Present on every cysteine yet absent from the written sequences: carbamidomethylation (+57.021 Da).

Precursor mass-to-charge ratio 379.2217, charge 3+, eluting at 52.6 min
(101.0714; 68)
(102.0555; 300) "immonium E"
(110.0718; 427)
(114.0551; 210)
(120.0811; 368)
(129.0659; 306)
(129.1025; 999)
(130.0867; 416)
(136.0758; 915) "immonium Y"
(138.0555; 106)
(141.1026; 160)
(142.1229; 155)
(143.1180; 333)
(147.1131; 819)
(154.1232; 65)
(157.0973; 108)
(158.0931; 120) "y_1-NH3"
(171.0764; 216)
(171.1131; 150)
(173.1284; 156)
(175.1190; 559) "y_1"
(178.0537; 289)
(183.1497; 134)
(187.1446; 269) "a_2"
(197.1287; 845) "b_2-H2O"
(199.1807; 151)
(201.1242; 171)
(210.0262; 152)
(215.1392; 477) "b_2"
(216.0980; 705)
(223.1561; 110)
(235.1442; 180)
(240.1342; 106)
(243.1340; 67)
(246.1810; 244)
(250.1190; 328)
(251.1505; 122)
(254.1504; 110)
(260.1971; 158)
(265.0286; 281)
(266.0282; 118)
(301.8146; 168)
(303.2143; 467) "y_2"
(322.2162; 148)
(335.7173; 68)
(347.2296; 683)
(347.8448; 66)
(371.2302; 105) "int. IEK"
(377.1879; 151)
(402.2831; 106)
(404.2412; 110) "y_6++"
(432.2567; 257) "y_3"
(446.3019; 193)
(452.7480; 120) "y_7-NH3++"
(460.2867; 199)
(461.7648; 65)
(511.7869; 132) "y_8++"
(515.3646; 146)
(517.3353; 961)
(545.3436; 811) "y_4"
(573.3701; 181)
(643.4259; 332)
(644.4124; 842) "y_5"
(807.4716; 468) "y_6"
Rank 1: ITNYVIEKR [low] or ITNYVLEKR [low]

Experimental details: The study's record names Homo sapiens and Mus musculus. Experimental condition: material: iPSC-derived cardiomyocytes; time: day 39 of differentiation; extract: mitochondria-enriched protein extract. The protease here was trypsin. What were the spectra measured on? Q Exactive.